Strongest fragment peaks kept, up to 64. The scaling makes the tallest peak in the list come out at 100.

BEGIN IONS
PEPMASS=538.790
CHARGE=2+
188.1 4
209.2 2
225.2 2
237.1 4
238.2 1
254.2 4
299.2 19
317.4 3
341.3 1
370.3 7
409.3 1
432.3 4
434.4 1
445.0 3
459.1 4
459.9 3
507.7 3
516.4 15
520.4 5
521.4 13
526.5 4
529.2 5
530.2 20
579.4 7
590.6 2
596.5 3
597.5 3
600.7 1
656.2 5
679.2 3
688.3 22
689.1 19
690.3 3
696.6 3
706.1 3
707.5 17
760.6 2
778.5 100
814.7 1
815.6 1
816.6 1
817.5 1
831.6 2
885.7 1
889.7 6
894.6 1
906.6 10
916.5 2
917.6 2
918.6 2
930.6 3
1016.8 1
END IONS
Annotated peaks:
299.2 → b2
317.4 → y3
370.3 → b3
432.3 → y4
579.4 → y5
707.5 → y6
778.5 → y7
831.6 → b7
906.6 → y8
930.6 → b8
Peptide: [+57.0215]-LQAQFDAVK
How sure: 85%
Modifications: carbamidomethylation on the N-terminus
Elemental formula: C48H77N13O15
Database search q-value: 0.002
Observed mass: 1075.565 Da

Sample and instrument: The origin of the sample is Staphylococcus aureus subsp. aureus str. Newman. Conditions of this sample: strain: Newman; material: cells; medium: chemically defined medium without methionine; treatment: methionine addition after methionine deprivation; dose: 10 mM methionine. Proteins were proteolysed with trypsin. Fragment masses are of low resolution, good to about 0.5 m/z.